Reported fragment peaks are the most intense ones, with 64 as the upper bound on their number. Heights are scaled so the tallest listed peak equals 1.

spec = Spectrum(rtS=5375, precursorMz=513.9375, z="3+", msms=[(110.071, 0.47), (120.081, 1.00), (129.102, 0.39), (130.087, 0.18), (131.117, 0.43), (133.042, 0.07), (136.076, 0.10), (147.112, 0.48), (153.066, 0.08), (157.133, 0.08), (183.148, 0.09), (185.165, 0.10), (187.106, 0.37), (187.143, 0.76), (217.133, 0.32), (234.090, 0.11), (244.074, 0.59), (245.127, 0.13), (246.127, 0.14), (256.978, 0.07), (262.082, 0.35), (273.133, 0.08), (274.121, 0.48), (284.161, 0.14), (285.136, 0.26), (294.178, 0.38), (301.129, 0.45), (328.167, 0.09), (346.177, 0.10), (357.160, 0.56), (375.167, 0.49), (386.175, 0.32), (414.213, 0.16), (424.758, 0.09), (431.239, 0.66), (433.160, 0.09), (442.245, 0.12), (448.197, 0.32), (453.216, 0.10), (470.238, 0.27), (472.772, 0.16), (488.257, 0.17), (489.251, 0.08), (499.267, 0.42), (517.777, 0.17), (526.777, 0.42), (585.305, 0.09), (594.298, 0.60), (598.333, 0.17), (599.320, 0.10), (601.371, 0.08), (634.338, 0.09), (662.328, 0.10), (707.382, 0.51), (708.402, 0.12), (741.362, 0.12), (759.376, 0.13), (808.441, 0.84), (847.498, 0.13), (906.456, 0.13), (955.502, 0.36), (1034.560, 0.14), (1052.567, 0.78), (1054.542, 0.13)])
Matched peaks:
* 120.08 = imm(F)
* 808.44 = y6
* 1052.57 = y8
* 431.24 = y3
* 594.30 = y4
* 357.16 = b3-H2O
* 707.38 = y5
* 375.17 = b3
* 147.11 = y1
* 274.12 = b2
* 110.07 = imm(H)
* 301.13 = YH internal
* 526.78 = y8²⁺
* 129.10 = y1-H2O
* 294.18 = y2
* 955.50 = y7
* 217.13 = PF-CO internal
* 448.20 = YHF internal
* 470.24 = b4-H2O
* 285.14 = HF internal
* 130.09 = y1-NH3
* 488.26 = b4
* 517.78 = y8-H2O²⁺
* 414.21 = y3-NH3
* 1034.56 = y8-H2O
* 246.13 = a2
* 245.13 = PF internal
* 759.38 = PFTLYH internal
* 346.18 = PFT internal
* 136.08 = imm(Y)
* 328.17 = PFT-H2O internal
* 585.31 = b5
* 273.13 = YH-CO internal
* 133.04 = imm(C(cam))
Top candidate: IC[Carbamidomethyl]TLPFTLYHFK
How sure: 99%
Could also be: nothing close
Calculated mass: 1538.7956 Da | Error: -3.2 ppm | Intensity explained: 67% | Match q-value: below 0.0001 | Source protein: Pre-mRNA-splicing factor SLT11 (ECM2, P38241) | Position in protein: 36-47 | Organism: Saccharomyces cerevisiae | Order taken from the database: I1-C2

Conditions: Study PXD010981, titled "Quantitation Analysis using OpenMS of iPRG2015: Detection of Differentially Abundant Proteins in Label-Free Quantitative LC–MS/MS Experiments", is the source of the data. Taxonomy: Saccharomyces cerevisiae. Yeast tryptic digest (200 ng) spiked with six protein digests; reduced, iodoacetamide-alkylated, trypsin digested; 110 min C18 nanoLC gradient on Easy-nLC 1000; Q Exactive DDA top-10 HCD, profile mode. Experimental condition: strain: S288c (ATCC 204508); material: tryptic digest of whole cells with spiked-in protein digests; spike-in mixture: sample 1. The digest was prepared with trypsin. Spectra were acquired by HCD fragmentation; the instrument was Q Exactive.